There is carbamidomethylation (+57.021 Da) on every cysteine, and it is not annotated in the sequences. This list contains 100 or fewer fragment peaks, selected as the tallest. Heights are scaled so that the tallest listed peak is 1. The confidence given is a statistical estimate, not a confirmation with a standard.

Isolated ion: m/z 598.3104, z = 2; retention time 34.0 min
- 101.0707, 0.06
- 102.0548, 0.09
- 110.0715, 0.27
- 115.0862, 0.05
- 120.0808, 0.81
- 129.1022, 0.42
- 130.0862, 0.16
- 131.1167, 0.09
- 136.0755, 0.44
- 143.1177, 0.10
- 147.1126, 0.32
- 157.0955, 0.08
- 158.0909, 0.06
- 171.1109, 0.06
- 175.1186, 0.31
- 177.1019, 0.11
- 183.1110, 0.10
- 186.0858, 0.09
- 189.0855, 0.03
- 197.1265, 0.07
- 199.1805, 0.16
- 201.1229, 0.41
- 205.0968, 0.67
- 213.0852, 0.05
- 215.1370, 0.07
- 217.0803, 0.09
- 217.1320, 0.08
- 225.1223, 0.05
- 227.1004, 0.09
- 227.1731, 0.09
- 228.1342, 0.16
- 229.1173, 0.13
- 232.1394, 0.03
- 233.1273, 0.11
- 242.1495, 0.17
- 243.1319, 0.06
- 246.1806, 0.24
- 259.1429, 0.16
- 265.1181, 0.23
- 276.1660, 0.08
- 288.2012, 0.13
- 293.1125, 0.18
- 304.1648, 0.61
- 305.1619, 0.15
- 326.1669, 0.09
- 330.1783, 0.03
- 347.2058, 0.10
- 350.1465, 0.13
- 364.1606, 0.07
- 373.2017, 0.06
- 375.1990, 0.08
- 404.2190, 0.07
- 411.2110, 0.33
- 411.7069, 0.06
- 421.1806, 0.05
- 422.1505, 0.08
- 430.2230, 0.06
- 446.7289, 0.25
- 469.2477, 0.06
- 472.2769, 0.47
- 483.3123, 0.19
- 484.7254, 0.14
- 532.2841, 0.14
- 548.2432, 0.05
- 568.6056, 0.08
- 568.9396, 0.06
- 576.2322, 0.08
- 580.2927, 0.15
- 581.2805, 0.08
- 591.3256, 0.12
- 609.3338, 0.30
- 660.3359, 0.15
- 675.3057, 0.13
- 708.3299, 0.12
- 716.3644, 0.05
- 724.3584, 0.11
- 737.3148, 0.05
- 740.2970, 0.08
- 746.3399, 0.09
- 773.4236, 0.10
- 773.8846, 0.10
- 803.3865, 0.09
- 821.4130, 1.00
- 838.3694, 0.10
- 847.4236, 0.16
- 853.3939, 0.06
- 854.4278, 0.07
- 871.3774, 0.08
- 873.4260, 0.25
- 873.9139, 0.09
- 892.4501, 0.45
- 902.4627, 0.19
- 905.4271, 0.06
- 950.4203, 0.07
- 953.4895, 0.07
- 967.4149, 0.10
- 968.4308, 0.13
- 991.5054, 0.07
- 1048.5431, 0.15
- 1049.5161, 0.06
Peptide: FGVAPDHPEVK, probability 0.99
Calculated mass: 1194.6033 Da; Precursor mass error: +2.4 ppm; Backbone bonds with an ion: 9 of 10; Organism: Homo sapiens; Neutral mass: 1194.606 Da
Fragment ions: 821.41 [y7]; 120.08 [F immonium]; 205.10 [b2]; 304.16 [b3]; 472.28 [y4]; 892.45 [y8]; 129.10 [y1-H2O]; 201.12 [int EV-CO]; 411.21 [y7^2+]; 147.11 [y1]; 609.33 [y5]; 110.07 [H immonium]; 446.73 [y8^2+]; 246.18 [y2]; 228.13 [int GVA]; 130.09 [y1-NH3]; 1048.54 [y10]; 229.12 [int EV]; 675.31 [int PDHPEV]; 350.15 [int PDH]; 591.33 [y5-H2O]; 724.36 [y6]; 177.10 [a2]; 143.12 [int VA-CO]; 347.21 [a4]; 227.10 [int PE]; 803.39 [b8-H2O]; 102.05 [E immonium]; 157.10 [int GV]; 375.20 [b4]; 364.16 [int HPE]; 171.11 [int VA]; 213.09 [int PD]; 421.18 [int APDH]

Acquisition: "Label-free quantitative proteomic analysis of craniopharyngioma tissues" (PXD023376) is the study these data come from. Species sampled: Homo sapiens. Experimental condition: material: tumor tissue; clinical group: adamantinomatous craniopharyngioma. Protein digestion was performed with trypsin. Instrument: Q Exactive Plus; fragmentation: HCD.